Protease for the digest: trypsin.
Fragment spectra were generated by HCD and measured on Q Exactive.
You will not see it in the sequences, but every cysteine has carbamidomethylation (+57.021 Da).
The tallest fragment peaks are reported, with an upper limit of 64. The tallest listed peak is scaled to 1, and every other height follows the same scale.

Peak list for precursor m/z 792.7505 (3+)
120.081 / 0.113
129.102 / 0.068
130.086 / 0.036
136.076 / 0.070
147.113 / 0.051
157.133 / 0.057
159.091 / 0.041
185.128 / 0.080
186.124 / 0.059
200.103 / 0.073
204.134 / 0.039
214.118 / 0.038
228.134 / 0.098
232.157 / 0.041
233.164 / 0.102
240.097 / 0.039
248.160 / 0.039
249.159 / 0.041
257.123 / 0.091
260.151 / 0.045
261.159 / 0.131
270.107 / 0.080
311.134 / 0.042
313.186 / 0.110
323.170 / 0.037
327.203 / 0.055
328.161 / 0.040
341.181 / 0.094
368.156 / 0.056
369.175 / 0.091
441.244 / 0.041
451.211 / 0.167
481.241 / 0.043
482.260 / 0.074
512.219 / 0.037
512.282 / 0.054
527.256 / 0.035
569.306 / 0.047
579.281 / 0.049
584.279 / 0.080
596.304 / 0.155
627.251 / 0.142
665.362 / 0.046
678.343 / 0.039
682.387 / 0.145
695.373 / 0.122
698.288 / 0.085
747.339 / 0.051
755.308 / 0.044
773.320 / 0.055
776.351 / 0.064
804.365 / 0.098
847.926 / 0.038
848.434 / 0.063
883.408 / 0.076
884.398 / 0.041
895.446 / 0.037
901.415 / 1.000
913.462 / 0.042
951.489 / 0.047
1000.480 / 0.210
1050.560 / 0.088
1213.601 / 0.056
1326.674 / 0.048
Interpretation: LAQQAGLPDGVLNVVPGYGHDAGK
Match probability: 0.99
Modified residues: none
Monoisotopic mass: 2375.2234 Da
Error: +2.7 ppm
Matched intensity: 73%
Neutral mass: 2375.230 Da
Residues the ladder does not order: L1-A2, P8-G10, N13-V14, H20-A22
Ion assignments:
| m/z | ion |
|---|---|
| 129.102 | y(1)-H2O+ |
| 130.086 | y(1)-NH3+ |
| 136.076 | Y immonium |
| 147.113 | y(1)+ |
| 157.133 | a(2)+ |
| 185.128 | b(2)+ |
| 186.124 | y(2)-H2O+ |
| 200.103 | AQ internal |
| 204.134 | y(2)+ |
| 214.118 | NV internal |
| 228.134 | LN internal |
| 257.123 | QQ internal |
| 270.107 | PDG internal |
| 313.186 | b(3)+ |
| 327.203 | VLN internal |
| 328.161 | AQQ internal |
| 369.175 | PDGV internal |
| 441.244 | b(4)+ |
| 451.211 | y(9)++ |
| 482.260 | PDGVL internal |
| 512.282 | b(5)+ |
| 527.256 | y(5)+ |
| 569.306 | b(6)+ |
| 584.279 | y(6)+ |
| 596.304 | PDGVLN internal |
| 627.251 | PGYGHD internal |
| 665.362 | b(7)-NH3+ |
| 682.387 | b(7)+ |
| 747.339 | y(7)+ |
| 804.365 | y(8)+ |
| 847.926 | y(17)++ |
| 848.434 | y(17)++ M+1 |
| 883.408 | y(9)-H2O+ |
| 884.398 | y(9)-NH3+ |
| 901.415 | y(9)+ |
| 951.489 | b(10)+ |
| 1000.480 | y(10)+ |
| 1050.560 | b(11)+ |
| 1213.601 | y(12)+ |
| 1326.674 | y(13)+ |